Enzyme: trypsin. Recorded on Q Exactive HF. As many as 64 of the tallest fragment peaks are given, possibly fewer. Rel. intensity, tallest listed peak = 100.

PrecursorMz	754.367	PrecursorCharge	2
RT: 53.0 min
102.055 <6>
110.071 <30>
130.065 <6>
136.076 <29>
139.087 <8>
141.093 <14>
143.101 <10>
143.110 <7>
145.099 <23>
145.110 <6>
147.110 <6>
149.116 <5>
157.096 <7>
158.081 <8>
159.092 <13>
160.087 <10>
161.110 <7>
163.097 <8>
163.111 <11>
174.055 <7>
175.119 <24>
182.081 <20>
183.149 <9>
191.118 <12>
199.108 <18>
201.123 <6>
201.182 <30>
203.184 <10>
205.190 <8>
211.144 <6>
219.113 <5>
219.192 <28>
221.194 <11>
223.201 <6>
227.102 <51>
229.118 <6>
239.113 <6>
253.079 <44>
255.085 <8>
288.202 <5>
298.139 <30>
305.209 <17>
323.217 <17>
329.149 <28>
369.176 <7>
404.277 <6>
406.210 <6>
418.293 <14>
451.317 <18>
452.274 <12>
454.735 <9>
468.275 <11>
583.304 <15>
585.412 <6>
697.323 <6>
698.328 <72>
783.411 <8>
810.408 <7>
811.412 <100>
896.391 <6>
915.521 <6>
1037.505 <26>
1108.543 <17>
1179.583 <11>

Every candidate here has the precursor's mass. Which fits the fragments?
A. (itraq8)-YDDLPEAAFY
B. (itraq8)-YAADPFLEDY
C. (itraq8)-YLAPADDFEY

Result: A, (itraq8)-YDDLPEAAFY. The counts of b and y ions that match are 11 for A, 2 for B and 2 for C.

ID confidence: firm
Peak identities:
102.055 → immonium E
136.076 → immonium Y
182.081 → y1
298.139 → int PEA
329.149 → y2
369.176 → int PEAA
468.275 → b1
583.304 → b2
697.323 → y6
698.328 → b3
810.408 → y7
811.412 → b4
1037.505 → b6
1108.543 → b7
1179.583 → b8